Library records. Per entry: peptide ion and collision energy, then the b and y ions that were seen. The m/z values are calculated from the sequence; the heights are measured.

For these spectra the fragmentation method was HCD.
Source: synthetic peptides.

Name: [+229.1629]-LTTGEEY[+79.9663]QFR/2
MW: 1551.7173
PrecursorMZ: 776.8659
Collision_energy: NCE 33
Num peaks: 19
175.119 939 y1+
322.187 160 y2+
343.254 999 b1+
444.302 390 b2+
450.246 70 y3+
545.350 260 b3+
602.371 100 b4+
605.742 10 y9++
693.276 260 y4+
731.414 360 b5+
822.318 190 y5+
860.456 430 b6+
951.361 20 y6+
1008.382 250 y7+
1103.486 130 b7+
1109.430 200 y8+
1210.478 450 y9+
1231.545 170 b8+
1378.613 160 b9+

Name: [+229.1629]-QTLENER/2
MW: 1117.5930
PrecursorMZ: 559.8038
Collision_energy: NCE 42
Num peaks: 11
175.119 999 y1+
304.162 90 y2+
358.229 460 b1+
418.204 300 y3+
459.276 549 b2+
547.247 80 y4+
572.361 310 b3+
660.331 90 y5+
701.403 370 b4+
761.379 180 y6+
815.446 210 b5+

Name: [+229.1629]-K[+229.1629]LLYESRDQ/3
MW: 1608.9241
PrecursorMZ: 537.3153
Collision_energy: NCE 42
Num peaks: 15
147.076 490 y1+
262.103 180 y2+
294.218 719 b1++
350.760 719 b2++
407.302 999 b3++
418.204 50 y3+
488.833 559 b4++
505.237 699 y4+
553.355 709 b5++
587.428 90 b1+
596.871 230 b6++
634.279 180 y5+
797.342 280 y6+
910.427 190 y7+
1023.511 180 y8+

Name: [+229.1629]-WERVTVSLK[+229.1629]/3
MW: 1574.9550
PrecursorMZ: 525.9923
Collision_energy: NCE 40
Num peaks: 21
351.200 360 b3++
376.276 899 y1+
400.734 30 b4++
416.250 220 b1+
451.258 90 b5++
489.360 390 y2+
500.793 50 b6++
516.342 180 y7++
544.309 170 b7++
545.292 310 b2+
576.392 999 y3+
580.864 80 y8++
600.851 60 b8++
675.460 280 y4+
776.508 320 y5+
800.462 20 b4+
875.576 170 y6+
901.509 40 b5+
1000.578 50 b6+
1087.610 50 b7+
1200.694 50 b8+

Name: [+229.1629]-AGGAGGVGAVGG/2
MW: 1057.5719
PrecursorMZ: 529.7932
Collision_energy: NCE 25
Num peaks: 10
133.061 32 y2+
232.129 190 y3+
360.188 32 y5+
486.287 32 b4+
543.309 16 b5+
600.330 127 b6+
699.399 190 b7+
756.420 349 b8+
827.457 999 b9+
926.526 16 b10+

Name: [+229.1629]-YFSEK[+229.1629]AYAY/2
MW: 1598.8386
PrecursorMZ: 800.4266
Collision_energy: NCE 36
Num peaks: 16
182.081 30 y1+
253.118 40 y2+
393.234 709 b1+
540.302 400 b2+
557.321 599 b5++
592.839 909 b6++
627.334 260 b3+
674.371 999 b7++
709.890 460 b8++
756.377 529 b4+
844.477 320 y5+
973.519 130 y6+
1060.551 310 y7+
1113.635 50 b5+
1184.672 30 b6+
1207.620 470 y8+

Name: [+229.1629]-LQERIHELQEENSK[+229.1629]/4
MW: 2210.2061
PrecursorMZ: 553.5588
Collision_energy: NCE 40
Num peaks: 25
232.158 10 y2++
336.205 60 b6+++
343.254 50 b1+
376.276 360 y1+
378.732 140 b4++
379.219 150 b7+++
416.914 70 b8+++
435.274 60 b5++
459.600 40 b9+++
463.308 440 y2+
503.803 639 b6++
568.325 999 b7++
577.351 400 y3+
600.355 80 b3+
624.867 400 b8++
688.896 310 b9++
706.393 100 y4+
753.417 130 b10++
756.457 30 b4+
817.939 40 b11++
835.436 60 y5+
869.541 20 b5+
1006.600 10 b6+
1135.642 20 b7+
1248.726 10 b8+

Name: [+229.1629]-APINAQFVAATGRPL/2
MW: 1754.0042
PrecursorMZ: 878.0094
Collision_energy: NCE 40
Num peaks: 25
229.155 450 y2+
301.207 999 b1+
343.203 10 y7++
385.256 30 y3+
398.260 170 b2+
442.277 80 y4+
511.344 150 b3+
543.325 50 y5+
614.362 70 y6+
625.387 220 b4+
685.399 120 y7+
696.424 110 b5+
763.936 20 b13++
784.468 80 y8+
824.483 210 b6+
931.536 100 y9+
971.551 90 b7+
1059.595 70 y10+
1070.620 50 b8+
1130.632 90 y11+
1141.657 30 b9+
1244.675 120 y12+
1357.759 30 y13+
1454.811 220 y14+
1526.864 20 b13+

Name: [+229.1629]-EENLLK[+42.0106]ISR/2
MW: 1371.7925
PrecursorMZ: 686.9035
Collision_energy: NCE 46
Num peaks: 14
175.119 589 y1+
262.151 190 y2+
359.213 350 b1+
375.235 110 y3+
488.255 370 b2+
545.341 80 y4+
602.298 999 b3+
658.425 70 y5+
715.382 609 b4+
771.509 40 y6+
828.466 270 b5+
885.552 60 y7+
998.572 40 b6+
1014.594 60 y8+

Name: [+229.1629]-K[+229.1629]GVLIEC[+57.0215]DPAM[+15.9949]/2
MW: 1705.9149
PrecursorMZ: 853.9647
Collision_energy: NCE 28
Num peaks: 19
166.053 80 y1+
237.090 40 y2+
334.143 390 y3+
449.170 50 y4+
485.347 50 b5++
549.868 70 b6++
587.428 30 b1+
609.201 20 y5+
629.883 40 b7++
687.397 999 b8++
735.923 70 b9++
738.243 10 y6+
743.518 30 b3+
771.442 210 b10++
856.602 30 b4+
969.686 40 b5+
1098.729 30 b6+
1258.759 10 b7+
1373.786 100 b8+